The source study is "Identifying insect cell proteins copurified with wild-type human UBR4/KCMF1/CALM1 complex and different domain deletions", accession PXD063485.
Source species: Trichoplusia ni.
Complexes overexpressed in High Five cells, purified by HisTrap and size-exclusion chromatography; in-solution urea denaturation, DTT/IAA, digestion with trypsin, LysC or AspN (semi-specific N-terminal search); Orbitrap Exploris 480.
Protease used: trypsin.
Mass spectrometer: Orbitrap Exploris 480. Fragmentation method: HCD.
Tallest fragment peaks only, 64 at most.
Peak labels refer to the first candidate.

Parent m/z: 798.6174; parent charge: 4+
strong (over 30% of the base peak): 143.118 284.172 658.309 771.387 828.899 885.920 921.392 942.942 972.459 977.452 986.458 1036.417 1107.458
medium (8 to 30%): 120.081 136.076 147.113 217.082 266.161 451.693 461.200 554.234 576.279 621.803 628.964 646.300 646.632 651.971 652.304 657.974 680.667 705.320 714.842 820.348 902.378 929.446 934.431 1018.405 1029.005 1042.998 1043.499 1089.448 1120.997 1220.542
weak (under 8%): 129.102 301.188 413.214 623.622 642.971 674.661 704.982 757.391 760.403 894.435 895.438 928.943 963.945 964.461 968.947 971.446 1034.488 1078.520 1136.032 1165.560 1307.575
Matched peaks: 147.113 is y1, 284.172 is y2, 413.214 is y3, 576.279 is y4, 705.320 is y5, 820.348 is y6, 921.392 is y7, 461.200 is y7²⁺, 1036.417 is y8, 1107.458 is y9, 554.234 is y9²⁺, 1220.542 is y10, 1307.575 is y11, 658.309 is b7, 902.378 is b9, 451.693 is b9²⁺, 621.803 is b12²⁺, 714.842 is b13²⁺, 771.387 is b14²⁺, 828.899 is b15²⁺, 885.920 is b16²⁺, 942.942 is b17²⁺, 628.964 is b17³⁺, 986.458 is b18²⁺, 657.974 is b18³⁺, 1042.998 is b19²⁺, 1078.520 is b20²⁺, 1136.032 is b21²⁺, 129.102 is y1-H2O, 266.161 is y2-H2O, 1018.405 is y8-H2O, 1089.448 is y9-H2O, 934.431 is b17-NH3²⁺, 977.452 is b18-H2O²⁺, 1034.488 is b19-NH3²⁺, 217.082 is int. DT, 136.076 is imm Y, 1043.499 is b19²⁺ 13C
Proposed sequence: GAARAAC(cam)EDALRWLDNNSLADTDEYEHK
Conf.: 0.99
Chemical formula: C133H203N41O49S
Calculated monoisotopic mass: 3190.4374 Da
Cleavages seen: 18 of 27
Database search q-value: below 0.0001
Precursor neutral mass: 3190.440 Da
Order not shown by the fragments: G1-C7, E8-D9, A10-R12